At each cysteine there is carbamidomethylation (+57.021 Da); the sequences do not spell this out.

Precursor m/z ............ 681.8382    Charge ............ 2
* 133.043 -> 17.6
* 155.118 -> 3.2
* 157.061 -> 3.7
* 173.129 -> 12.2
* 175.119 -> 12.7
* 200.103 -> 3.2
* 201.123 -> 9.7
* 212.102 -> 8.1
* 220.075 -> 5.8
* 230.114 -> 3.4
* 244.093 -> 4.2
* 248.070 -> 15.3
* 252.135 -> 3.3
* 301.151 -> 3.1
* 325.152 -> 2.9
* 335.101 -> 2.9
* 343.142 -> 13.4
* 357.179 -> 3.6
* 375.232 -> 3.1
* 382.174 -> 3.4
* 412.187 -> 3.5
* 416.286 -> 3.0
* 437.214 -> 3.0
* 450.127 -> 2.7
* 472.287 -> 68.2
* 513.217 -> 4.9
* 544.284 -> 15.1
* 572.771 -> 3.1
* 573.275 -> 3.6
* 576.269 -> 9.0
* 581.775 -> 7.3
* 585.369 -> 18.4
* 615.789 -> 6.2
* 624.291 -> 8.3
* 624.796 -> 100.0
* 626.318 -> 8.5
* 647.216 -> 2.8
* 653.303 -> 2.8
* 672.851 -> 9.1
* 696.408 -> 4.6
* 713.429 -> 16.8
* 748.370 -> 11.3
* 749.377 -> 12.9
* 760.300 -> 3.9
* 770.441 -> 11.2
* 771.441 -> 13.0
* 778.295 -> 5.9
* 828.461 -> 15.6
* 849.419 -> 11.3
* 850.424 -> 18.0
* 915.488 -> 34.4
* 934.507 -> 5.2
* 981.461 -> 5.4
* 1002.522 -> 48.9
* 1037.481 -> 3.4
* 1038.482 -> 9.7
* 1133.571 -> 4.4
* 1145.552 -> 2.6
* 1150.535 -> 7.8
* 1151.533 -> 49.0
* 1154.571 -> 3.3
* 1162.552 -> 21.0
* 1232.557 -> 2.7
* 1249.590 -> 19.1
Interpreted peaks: 175.12 y1+ +R; 375.23 y3+ +TV; 472.29 y4+ +P; 585.37 y5+ +L; 713.43 y6+ +Q; 828.46 y7+ +N(+0.98); 915.49 y8+ +S; 1002.52 y9+ +S; 1162.55 y10+ +C; 581.78 y10++; 1249.59 y11+ +S; 201.12 b2+ +IS; 778.30 b7+; 696.41 y6-NH3+; 572.77 y10-H2O++; 573.28 y10-NH3++; 1232.56 y11-NH3+; 343.14 b3-H2O+; 760.30 b7-H2O+; 173.13 a2+; 220.08 int. SC-CO; 244.09 int. N(+0.98)Q; 248.07 int. SC; 335.10 int. SCS; 357.18 int. N(+0.98)QL; 450.13 int. CSSN(+0.98); 133.04 Imm-C(cam)
Possible peptides:
1) ISCSSN(+0.98)QLPTVR, probability 99%
Molecular formula: C55H95N17O21S
Precursor error: +0.7 ppm
Explained intensity: 50%
Observed mass: 1361.662 Da

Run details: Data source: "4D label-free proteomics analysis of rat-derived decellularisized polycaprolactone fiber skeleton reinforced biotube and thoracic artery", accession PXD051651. Sample species: Rattus norvegicus. Sample conditions: material: decellularized polycaprolactone fiber reinforced biotube. Cleaved with trypsin. MS2 spectra: HCD, acquired on Orbitrap Fusion.